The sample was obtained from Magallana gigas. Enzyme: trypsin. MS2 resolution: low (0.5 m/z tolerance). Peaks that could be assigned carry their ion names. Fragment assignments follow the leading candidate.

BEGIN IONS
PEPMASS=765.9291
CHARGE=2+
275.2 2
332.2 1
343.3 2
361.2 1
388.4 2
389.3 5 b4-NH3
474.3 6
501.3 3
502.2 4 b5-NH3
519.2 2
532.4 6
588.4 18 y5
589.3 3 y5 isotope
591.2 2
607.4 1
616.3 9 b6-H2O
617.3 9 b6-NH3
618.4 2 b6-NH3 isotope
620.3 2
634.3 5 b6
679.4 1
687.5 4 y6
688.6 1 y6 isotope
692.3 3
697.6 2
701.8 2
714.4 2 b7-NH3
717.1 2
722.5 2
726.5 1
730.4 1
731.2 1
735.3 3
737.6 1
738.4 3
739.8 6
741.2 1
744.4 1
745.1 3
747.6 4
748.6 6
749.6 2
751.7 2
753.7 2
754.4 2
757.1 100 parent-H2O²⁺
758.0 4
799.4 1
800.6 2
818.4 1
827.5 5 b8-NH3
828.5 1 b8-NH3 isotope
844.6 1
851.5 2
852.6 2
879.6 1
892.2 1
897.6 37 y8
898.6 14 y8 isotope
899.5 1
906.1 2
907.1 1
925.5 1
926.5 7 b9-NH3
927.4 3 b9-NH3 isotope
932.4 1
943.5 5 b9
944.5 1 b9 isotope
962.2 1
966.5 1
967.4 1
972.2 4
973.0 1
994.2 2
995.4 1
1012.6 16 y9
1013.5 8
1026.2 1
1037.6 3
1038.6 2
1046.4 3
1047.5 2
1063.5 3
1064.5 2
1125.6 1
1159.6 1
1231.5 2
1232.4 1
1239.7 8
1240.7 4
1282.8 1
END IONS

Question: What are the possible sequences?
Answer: QYGGLDPLVSLLQK (confident, 99%)

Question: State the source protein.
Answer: Armadillo repeat-containing protein 4 (CGI_10010784, K1PQZ3), residues 742 to 755 (other genes whose proteins hold it: 4).